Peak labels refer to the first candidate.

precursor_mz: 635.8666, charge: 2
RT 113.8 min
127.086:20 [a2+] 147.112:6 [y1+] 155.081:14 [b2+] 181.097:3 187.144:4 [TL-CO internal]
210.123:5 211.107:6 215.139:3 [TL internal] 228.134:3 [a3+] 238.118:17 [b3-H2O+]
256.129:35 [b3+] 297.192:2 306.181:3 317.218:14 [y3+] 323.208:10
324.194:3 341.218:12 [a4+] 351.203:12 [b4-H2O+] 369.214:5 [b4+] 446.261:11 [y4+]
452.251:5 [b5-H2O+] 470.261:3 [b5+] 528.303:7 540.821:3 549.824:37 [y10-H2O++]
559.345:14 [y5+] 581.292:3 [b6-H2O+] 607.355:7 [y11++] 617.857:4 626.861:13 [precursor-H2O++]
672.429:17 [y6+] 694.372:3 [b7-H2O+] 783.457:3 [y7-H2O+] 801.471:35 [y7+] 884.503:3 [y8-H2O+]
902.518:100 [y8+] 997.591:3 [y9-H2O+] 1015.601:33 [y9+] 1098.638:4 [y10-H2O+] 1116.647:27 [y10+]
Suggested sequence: GPTLTELLEGLK (prob. 0.99)
PTMs: none; Elemental formula: C57H99N13O19; Calculated monoisotopic mass: 1269.7180 Da; Matched intensity: 91%; Observed mass: 1269.719 Da; Stretches of unproven order: G10-L11

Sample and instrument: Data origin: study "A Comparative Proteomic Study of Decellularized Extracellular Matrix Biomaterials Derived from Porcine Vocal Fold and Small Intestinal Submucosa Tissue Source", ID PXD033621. The sample comes from Sus scrofa. Vocal fold dECM made by NaCl lysis, nuclease and isopropanol washes, then cryomilling. Lysates run as a single stacking gel band, reduced with DTT, alkylated with iodoacetic acid, trypsin digested. Nano-LC C18 3 h gradient, Orbitrap Fusion, HCD top speed. Experimental condition: material: vocal fold; treatment: native (not decellularized). Proteolysis was carried out with trypsin. Acquisition was done on Orbitrap Fusion.